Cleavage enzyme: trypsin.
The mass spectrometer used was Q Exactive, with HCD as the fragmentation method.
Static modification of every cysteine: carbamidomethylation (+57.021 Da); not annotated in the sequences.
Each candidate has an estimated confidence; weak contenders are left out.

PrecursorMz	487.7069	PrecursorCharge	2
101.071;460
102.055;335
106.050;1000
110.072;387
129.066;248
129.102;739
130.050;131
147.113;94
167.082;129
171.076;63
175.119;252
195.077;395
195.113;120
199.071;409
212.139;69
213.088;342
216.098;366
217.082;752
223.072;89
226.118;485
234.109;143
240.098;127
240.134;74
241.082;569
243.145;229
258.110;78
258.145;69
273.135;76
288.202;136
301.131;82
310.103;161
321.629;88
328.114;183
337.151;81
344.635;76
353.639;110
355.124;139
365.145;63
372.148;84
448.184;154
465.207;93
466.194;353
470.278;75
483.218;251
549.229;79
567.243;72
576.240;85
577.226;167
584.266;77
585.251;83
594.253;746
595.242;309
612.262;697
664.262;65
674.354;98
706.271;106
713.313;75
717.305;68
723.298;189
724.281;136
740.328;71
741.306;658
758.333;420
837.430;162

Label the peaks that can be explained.
y1 +S	106.05
y2 +Q	234.11
b2 +(pyro)-QE	241.08
b3 +N	355.12
b4 +K	483.22
b5 +E	612.26
b6 +E	741.31
y2-H2O	216.10
y2-NH3	217.08
y6-NH3	717.31
b2-H2O	223.07
b4-H2O	465.21
b4-NH3	466.19
b5-H2O	594.25
b5-NH3	595.24
b6-H2O	723.30
b6-NH3	724.28
a2	213.09
a5	584.27
a6	713.31
internal-EQ-H2O	240.10
internal-KE-H2O	240.13
internal-NK	243.15
internal-EQ	258.11
internal-KE	258.15
immonium Q	101.07
immonium E	102.06

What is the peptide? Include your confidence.
1. (pyro)-QENKEEQS - firm

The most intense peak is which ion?
The identity of the m/z 106.050 peak is y1: the last residue (S), charge 1+.

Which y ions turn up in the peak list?
y1 and y2.